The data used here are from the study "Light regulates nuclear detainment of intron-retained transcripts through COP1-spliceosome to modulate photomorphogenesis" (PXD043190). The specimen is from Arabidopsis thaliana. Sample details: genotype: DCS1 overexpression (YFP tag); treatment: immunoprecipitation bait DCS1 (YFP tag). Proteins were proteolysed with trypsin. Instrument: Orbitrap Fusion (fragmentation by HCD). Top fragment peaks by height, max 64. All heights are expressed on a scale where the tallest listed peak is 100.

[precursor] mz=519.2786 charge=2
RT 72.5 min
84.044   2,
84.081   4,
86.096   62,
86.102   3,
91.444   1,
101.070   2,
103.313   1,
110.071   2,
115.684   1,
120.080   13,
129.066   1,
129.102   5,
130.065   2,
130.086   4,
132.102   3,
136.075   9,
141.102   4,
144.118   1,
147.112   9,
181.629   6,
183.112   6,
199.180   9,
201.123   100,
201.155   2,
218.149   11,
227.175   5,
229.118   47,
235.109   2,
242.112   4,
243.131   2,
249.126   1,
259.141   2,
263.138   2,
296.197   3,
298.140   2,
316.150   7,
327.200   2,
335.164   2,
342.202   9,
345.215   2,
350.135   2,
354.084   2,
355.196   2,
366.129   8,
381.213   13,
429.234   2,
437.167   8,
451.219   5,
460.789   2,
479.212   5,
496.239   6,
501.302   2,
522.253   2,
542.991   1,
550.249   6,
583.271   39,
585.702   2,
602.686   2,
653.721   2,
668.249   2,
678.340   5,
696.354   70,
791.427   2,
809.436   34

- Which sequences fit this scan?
  DLILSDYAK
Probability: 0.99

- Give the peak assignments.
  84.08	imm. K-17
86.10	imm. L/I
129.10	y1-18
130.09	y1-17
136.08	imm. Y
147.11	y1
199.18	internal LI-28
201.12	a2
218.15	y2
227.18	internal LI
229.12	b2
235.11	internal YA
298.14	internal LSD-18
316.15	internal LSD
342.20	b3
350.14	internal DYA
366.13	internal SDY
381.21	y3
429.23	internal ILSD
437.17	internal SDYA
479.21	y4-17
496.24	y4
583.27	y5
678.34	y6-18
696.35	y6
791.43	y7-18
809.44	y7

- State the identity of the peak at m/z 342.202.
  The ion b3 accounts for m/z 342.202: the first 3 residues (DLI), charge 1+.

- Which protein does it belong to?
  Pre-mRNA-processing-splicing factor 8A (PRP8A, Q9SSD2), residues 2009 to 2017 (not unique: other genes encoding it, 7).

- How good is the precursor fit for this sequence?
  By calculation the m/z is 519.2793, which means an error of -1.4 ppm.

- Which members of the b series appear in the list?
  b2 and b3.